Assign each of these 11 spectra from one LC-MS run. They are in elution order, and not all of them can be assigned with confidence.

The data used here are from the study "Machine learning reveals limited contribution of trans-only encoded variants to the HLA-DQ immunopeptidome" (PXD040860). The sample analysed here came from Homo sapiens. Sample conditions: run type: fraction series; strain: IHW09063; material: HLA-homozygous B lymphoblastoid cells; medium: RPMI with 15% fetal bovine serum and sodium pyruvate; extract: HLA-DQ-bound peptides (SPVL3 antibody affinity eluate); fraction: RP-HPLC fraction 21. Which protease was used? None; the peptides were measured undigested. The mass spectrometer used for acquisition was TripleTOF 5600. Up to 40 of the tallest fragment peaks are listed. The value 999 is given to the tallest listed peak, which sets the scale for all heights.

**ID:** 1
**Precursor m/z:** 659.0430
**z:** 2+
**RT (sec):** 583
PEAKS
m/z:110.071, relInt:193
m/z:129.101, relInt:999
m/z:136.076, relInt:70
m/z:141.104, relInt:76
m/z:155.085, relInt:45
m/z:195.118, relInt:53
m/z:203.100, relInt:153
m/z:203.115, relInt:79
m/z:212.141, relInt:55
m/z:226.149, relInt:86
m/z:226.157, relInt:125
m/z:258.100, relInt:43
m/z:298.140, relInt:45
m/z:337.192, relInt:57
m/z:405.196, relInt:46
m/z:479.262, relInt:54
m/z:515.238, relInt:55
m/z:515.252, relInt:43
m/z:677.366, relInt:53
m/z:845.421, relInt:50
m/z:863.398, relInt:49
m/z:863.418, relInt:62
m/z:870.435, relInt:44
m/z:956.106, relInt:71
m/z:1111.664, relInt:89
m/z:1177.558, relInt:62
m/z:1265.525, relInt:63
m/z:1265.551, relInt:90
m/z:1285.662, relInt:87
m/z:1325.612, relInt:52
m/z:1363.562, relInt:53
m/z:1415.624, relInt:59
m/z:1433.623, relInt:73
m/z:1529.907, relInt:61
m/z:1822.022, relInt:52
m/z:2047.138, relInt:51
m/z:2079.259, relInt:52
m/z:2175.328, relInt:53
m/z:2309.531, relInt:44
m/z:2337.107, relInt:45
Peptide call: not identified

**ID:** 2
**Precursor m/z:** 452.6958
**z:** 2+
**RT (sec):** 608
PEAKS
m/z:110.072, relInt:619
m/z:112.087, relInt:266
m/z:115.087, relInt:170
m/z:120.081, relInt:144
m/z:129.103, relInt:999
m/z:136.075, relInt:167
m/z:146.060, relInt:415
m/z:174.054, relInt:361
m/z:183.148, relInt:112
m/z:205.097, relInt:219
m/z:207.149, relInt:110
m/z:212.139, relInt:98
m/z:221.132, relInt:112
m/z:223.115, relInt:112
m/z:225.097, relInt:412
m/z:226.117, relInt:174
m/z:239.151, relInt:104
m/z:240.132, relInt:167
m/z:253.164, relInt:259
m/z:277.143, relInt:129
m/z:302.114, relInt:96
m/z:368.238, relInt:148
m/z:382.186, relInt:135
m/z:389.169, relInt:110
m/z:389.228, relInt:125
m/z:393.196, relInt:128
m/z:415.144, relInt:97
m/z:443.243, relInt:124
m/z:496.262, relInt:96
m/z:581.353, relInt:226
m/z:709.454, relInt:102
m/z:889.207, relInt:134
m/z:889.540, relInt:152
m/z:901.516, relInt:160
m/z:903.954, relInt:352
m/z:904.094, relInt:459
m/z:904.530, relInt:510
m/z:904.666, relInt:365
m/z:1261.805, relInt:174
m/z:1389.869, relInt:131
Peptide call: unidentified

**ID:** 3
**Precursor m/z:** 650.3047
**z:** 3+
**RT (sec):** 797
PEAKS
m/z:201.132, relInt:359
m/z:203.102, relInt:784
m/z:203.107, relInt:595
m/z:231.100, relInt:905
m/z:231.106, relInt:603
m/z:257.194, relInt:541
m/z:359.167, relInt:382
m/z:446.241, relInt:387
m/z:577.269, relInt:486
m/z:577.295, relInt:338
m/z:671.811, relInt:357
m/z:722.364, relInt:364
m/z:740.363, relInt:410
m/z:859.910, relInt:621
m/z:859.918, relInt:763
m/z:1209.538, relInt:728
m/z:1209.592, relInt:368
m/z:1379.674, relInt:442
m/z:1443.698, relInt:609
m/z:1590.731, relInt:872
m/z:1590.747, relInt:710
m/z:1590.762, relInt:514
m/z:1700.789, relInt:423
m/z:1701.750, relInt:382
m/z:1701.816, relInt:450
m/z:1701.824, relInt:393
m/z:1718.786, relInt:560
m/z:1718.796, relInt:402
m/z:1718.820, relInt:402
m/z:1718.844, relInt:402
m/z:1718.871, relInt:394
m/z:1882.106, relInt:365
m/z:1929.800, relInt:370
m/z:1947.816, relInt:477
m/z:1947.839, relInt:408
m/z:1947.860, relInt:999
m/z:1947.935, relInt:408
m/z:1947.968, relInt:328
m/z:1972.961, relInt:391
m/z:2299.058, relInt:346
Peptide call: TEQFTAM[Oxidation]RDLYMKNGQ
Match confidence: probable
Fragment matches: 203.102 = a2, 231.100 = b2, 359.167 = b3, 446.241 = y4, 577.269 = y5, 671.811 = y11++, 722.364 = y12++, 740.363 = y6, 859.910 = y14++, 1209.538 = b10, 1379.674 = y12-CH4SO, 1443.698 = y12, 1590.747 = y13, 1700.789 = y14-H2O, 1701.750 = y14-NH3, 1701.816 = y14-H2O iso1, 1718.796 = y14

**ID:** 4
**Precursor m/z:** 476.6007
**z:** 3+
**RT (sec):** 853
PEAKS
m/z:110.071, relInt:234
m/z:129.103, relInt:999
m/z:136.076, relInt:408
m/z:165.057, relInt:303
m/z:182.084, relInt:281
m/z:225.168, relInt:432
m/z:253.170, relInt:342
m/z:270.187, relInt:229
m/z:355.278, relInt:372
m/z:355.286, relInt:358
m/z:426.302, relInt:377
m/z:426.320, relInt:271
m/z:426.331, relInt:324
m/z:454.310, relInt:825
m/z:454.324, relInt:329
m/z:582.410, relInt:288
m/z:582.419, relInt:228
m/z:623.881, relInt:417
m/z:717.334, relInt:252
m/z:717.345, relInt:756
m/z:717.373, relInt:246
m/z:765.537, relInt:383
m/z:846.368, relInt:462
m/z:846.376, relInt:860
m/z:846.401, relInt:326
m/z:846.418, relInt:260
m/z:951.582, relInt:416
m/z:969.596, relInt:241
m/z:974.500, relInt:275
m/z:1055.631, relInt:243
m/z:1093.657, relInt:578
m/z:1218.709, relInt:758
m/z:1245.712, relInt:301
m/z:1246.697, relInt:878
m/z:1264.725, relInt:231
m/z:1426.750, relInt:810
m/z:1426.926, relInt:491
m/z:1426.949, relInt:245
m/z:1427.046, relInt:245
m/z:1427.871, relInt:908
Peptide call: RLLAKECRLYY
Match confidence: probable
Fragment matches: 136.076 = imm Y, 182.084 = y1, 253.170 = b2-NH3, 270.187 = b2, 355.278 = a3, 426.302 = int(LLAK), 426.320 = a4, 454.310 = b4, 582.410 = b5, 623.881 = b10++, 717.334 = y5, 846.376 = y6, 974.500 = y7, 1218.709 = a10, 1246.697 = b10

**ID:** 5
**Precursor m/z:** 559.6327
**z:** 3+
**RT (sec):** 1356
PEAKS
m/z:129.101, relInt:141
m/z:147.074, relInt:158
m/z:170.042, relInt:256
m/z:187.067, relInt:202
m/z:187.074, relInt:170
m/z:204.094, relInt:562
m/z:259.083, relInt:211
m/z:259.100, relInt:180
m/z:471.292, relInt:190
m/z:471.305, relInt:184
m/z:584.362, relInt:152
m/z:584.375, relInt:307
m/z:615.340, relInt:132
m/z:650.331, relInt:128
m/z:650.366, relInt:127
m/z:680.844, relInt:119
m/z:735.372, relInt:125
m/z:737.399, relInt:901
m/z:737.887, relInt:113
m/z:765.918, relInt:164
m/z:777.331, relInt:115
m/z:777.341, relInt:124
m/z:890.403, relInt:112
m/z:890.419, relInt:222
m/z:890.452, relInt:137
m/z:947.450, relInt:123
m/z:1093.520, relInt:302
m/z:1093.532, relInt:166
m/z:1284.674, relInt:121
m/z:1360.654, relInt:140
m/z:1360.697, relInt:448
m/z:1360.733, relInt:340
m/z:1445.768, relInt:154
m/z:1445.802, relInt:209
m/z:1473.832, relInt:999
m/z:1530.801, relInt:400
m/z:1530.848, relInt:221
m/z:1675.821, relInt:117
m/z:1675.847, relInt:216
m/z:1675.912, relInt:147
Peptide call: KQTIIPDYRNMIGQ
Match confidence: probable
Fragment matches: 147.074 = y1, 187.074 = y2-NH3, 204.094 = y2, 471.292 = b4, 584.375 = b5, 615.340 = b10++, 680.844 = b11++, 737.399 = b12++, 765.918 = b13++, 777.331 = int(PDYRNM), 1093.520 = y9, 1360.697 = b11, 1445.802 = a12, 1473.832 = b12, 1530.801 = b13

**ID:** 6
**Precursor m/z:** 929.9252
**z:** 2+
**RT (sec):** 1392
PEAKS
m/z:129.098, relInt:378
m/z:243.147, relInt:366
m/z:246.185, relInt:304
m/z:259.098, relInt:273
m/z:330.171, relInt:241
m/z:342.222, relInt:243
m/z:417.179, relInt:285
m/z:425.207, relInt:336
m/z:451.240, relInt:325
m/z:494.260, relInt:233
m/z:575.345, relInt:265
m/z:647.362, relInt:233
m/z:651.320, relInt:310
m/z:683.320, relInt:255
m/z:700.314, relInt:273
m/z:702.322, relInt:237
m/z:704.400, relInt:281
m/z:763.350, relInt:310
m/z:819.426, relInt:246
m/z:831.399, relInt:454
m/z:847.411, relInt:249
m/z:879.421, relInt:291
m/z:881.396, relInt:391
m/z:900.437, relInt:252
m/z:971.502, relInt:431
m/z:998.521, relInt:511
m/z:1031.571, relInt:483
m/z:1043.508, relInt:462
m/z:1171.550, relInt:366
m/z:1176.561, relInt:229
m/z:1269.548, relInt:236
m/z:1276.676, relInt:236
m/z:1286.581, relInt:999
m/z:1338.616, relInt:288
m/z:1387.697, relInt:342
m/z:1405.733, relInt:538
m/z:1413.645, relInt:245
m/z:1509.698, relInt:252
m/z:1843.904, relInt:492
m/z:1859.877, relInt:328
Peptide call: not identified

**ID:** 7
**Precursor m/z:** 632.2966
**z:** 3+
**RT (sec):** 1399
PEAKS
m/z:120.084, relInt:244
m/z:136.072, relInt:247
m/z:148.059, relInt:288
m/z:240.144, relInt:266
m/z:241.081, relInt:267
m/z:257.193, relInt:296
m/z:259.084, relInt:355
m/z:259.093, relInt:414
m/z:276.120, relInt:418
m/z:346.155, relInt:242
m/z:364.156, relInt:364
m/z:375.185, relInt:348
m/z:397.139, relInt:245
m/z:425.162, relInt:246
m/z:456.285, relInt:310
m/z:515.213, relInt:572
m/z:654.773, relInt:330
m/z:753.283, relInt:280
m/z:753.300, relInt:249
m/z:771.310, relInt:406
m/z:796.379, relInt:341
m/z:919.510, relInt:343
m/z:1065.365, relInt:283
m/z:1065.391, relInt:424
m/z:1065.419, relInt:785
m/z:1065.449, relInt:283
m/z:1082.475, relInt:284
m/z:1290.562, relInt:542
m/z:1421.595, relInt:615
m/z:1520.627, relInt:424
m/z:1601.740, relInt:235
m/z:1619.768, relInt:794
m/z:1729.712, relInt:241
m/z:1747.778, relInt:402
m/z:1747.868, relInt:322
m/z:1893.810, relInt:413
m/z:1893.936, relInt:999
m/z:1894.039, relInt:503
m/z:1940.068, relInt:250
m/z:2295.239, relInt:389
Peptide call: HPEEYDYMKDIVVQE
Match confidence: confident
Fragment matches: 136.072 = imm Y, 148.059 = y1, 259.093 = y2-NH3, 276.120 = y2, 346.155 = b3-H2O, 364.156 = b3, 375.185 = y3, 456.285 = int(KDIV), 654.773 = b10++, 753.283 = b6-H2O, 771.310 = b6, 1065.391 = b8, 1421.595 = b11, 1520.627 = b12, 1601.740 = b13-H2O, 1619.768 = b13, 1729.712 = b14-H2O, 1747.778 = b14

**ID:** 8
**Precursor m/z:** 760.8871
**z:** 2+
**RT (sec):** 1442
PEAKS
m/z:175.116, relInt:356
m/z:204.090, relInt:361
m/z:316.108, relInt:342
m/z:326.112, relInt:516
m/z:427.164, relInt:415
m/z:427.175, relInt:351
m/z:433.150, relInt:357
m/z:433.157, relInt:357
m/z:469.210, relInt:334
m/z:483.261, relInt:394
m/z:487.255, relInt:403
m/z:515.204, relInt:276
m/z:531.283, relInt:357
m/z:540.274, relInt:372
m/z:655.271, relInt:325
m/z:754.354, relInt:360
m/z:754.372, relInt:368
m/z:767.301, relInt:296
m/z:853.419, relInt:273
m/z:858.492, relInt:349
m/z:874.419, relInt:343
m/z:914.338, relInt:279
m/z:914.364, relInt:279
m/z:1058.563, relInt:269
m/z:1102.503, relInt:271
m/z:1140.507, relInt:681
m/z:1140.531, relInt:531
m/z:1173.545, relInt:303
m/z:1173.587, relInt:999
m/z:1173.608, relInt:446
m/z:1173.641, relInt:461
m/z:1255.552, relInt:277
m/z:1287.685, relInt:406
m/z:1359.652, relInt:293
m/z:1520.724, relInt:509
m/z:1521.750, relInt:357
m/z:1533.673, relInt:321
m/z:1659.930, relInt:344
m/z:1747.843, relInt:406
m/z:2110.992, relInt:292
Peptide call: VEKMTGLVDEAIDT
Match confidence: likely
Fragment matches: 487.255 = b9++, 858.492 = b8, 1102.503 = b10, 1173.587 = b11

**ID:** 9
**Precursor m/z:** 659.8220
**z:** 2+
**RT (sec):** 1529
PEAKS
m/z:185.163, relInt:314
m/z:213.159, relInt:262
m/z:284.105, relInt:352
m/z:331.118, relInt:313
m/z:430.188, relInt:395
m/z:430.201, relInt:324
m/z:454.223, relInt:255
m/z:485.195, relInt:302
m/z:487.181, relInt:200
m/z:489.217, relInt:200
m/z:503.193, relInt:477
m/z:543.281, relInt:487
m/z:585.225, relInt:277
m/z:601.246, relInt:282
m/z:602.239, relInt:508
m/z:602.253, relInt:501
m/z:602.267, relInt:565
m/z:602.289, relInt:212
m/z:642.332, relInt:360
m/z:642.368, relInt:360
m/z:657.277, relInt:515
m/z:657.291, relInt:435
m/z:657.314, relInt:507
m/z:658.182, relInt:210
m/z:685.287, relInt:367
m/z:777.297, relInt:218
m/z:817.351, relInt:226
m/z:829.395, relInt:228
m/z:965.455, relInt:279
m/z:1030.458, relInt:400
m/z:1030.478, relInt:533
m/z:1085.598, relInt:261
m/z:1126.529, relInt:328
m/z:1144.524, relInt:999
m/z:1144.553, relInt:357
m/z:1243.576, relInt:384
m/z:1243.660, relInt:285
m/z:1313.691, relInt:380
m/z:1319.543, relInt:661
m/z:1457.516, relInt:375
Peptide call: DIFNATGGPEAAVG
Match confidence: probable
Fragment matches: 543.281 = y6, 657.314 = y8, 829.395 = y10, 1126.529 = b12-H2O, 1144.524 = b12, 1243.576 = b13

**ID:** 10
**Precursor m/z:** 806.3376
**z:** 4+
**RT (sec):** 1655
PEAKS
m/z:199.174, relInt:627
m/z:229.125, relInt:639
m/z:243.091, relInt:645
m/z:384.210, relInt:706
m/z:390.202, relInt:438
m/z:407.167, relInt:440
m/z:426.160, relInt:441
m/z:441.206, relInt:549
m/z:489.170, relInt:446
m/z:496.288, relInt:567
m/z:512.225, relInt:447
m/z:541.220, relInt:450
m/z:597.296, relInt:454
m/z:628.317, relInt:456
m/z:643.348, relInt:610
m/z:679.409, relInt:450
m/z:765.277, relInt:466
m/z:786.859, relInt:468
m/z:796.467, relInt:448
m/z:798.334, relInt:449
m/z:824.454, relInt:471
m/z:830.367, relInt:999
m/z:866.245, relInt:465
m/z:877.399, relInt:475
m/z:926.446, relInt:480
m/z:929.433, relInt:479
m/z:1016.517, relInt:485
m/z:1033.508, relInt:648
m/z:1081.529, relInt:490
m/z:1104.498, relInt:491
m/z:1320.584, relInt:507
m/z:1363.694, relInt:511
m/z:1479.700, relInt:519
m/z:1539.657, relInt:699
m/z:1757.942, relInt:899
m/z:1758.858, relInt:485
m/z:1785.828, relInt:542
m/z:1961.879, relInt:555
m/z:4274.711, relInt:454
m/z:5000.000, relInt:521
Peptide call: unidentified

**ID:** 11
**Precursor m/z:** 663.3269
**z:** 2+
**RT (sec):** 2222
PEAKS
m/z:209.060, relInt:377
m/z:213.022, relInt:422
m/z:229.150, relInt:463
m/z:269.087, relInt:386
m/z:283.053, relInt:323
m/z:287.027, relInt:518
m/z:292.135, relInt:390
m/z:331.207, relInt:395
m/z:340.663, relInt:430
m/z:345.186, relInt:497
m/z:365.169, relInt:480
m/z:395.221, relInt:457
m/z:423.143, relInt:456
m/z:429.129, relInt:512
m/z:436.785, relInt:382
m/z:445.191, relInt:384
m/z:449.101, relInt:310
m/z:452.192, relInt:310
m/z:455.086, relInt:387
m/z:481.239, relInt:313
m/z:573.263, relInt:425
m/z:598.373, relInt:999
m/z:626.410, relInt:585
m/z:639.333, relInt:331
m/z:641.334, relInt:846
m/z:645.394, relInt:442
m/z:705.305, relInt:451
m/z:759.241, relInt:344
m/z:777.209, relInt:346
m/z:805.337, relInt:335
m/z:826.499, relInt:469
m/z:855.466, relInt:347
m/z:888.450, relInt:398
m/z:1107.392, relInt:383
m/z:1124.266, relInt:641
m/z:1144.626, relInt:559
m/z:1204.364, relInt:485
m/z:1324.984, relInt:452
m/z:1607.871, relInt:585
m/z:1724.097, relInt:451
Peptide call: unassigned